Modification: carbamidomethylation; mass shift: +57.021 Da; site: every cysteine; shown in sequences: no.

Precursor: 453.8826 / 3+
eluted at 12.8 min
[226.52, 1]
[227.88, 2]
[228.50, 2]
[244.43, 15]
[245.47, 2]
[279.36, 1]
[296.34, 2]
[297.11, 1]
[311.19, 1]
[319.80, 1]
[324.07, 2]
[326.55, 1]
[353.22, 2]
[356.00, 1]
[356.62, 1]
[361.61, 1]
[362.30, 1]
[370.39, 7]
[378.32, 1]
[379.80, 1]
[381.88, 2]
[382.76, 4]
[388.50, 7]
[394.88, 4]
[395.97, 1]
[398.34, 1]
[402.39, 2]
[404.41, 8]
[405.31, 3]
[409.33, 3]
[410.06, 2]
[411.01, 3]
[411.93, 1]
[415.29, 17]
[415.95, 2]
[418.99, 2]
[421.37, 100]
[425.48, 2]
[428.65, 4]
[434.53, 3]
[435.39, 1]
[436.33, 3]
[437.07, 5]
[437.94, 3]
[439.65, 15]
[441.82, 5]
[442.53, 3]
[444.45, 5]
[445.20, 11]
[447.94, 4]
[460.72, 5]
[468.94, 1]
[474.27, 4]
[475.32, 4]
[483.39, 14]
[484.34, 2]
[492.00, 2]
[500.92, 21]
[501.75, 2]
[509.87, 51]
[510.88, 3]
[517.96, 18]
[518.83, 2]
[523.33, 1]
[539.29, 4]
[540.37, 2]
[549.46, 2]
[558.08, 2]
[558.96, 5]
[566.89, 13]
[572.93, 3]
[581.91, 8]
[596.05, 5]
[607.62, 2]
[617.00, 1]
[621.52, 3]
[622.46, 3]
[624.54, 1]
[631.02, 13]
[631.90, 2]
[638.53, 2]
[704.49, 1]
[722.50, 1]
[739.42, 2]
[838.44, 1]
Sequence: VKS[Phospho]PETVKS[Phospho]PK
Confidence in the match: very high
Elemental formula: C53H96N14O23P2 | Monoisotopic mass: 1358.6248 Da | Explained intensity: 49% | Cleavages seen: 6 of 10 | Protein's organism: Mus musculus | Order taken from the database: P4-E5, T6-V7, K8-S9, P10-K11
What each peak is: y2 = 244.43 | y6 2+ = 370.39 | prec-H3PO4 3+ = 421.37 | y8 2+ = 483.39 | b9-H3PO4 2+ = 509.87 | y9-H3PO4 2+ = 517.96 | y4 = 539.29 | y9 2+ = 566.89 | y10 2+ = 631.02

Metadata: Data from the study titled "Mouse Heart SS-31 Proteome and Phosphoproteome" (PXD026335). The sample was prepared from Mus musculus. Sample details: material: heart; extract: phosphopeptide enrichment (Fe-IMAC); method: LTQ Orbitrap Velos, CID ion trap MS/MS. Peptides were produced with trypsin as the protease. MS/MS fragmentation: CID. Fragment tolerance: 0.5 m/z.